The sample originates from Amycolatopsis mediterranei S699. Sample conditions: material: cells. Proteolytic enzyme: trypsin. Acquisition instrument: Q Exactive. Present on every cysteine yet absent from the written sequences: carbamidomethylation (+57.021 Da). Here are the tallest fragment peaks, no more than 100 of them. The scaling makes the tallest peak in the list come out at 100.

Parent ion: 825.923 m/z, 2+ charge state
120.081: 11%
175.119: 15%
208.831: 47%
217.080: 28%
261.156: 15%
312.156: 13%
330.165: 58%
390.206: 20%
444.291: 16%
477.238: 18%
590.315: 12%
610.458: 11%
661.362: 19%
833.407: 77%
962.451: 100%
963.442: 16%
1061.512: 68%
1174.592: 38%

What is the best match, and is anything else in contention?
SELFLVEGDSALGSAR
Probability correct: 99%

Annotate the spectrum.
120.081 = imm(F), 175.119 = y1, 217.080 = b2, 261.156 = int LF, 312.156 = b3-18, 330.165 = b3, 390.206 = y4, 477.238 = b4, 590.315 = b5, 661.362 = y7, 833.407 = y9, 962.451 = y10, 1061.512 = y11, 1174.592 = y12

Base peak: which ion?
The signal at m/z 962.451 is annotated y10: the last 10 residues (EGDSALGSAR), charge 1+.

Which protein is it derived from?
DNA topoisomerase (ATP-hydrolyzing) (RAM_06585, A0A9R0U6P4), residues 459 to 474.

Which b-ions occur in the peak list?
b2, b3, b4 and b5.